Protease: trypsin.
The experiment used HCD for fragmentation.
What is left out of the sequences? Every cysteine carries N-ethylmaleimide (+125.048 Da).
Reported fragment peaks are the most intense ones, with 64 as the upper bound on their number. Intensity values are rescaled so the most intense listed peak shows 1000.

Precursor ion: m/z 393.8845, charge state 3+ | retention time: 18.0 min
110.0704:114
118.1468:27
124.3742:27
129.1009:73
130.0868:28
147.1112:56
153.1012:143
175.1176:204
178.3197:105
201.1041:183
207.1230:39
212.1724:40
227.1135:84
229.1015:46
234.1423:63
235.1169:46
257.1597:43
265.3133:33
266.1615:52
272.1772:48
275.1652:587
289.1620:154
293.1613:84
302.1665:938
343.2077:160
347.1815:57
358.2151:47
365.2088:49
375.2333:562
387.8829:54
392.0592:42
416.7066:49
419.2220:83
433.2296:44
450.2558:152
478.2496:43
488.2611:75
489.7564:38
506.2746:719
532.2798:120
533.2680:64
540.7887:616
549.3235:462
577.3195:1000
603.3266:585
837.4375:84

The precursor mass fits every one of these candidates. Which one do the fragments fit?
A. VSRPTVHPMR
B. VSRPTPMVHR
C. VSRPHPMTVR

C - VSRPHPMTVR.

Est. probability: 0.99
Labelled peaks: y1 at 175.1176 | y3 at 375.2333 | y4 at 506.2746 | y5 at 603.3266 | y5²⁺ at 302.1665 | y7 at 837.4375 | y7²⁺ at 419.2220 | y9²⁺ at 540.7887 | b3 at 343.2077 | b5 at 577.3195 | b5²⁺ at 289.1620 | y2-NH3 at 257.1597 | y4-H2O at 488.2611 | y5-H2O²⁺ at 293.1613 | y9-NH3²⁺ at 532.2798 | a5 at 549.3235 | p-H2O³⁺ at 387.8829 | internal-PM-CO at 201.1041 | internal-PH-CO at 207.1230 | internal-PM at 229.1015 | internal-PH at 235.1169 | internal-SRPH at 478.2496 | imm. H at 110.0704